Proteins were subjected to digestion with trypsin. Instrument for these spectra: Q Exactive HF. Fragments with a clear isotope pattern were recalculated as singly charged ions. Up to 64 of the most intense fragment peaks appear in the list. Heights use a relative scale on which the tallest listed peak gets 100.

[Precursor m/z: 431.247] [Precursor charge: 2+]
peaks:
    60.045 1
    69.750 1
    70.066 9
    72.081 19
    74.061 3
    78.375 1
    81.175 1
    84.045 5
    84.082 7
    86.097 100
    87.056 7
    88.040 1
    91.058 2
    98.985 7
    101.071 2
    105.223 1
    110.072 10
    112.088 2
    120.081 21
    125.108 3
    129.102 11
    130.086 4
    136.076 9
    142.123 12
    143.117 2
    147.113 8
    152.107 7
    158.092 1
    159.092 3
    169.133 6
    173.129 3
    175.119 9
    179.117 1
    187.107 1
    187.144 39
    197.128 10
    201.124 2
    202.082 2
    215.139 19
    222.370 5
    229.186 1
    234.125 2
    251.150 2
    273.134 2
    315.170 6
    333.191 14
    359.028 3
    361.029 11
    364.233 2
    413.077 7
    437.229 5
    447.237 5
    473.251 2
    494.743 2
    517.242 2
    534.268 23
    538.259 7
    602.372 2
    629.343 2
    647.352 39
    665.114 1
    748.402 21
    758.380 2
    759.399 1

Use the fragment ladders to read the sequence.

The precursor m/z of 431.247 at charge 2+ translates to a neutral mass of 860.479 Da.

y ladder, starting at 19.018 for water plus a proton, read from the C-terminus:
y1 147.113: +128.095 = K
y2 333.191: +186.078 = W
y3 447.237: +114.046 = N
y4 534.268: +87.031 = S
y5 647.352: +113.084 = L/I
y6 748.402: +101.050 = T
Last y -> MH+ (whole peptide): 113.08 = L/I

The assignment is LTLSNWK, and calculation gives its mass as 860.476 Da. The mass differences alone cannot distinguish L from I.

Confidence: secure
Fragment annotation: 60.045 = imm S, 74.061 = imm T, 84.082 = imm K-17, 86.097 = imm L/I, 87.056 = imm N, 129.102 = y1-18, 130.086 = y1-17, 147.113 = y1, 159.092 = imm W, 173.129 = int(LS-28), 187.144 = a2, 197.128 = b2-18, 201.124 = int(LS), 202.082 = int(SN), 215.139 = b2, 315.170 = int(LSN), 333.191 = y2, 447.237 = y3, 517.242 = y4-17, 534.268 = y4, 629.343 = y5-18, 647.352 = y5, 748.402 = y6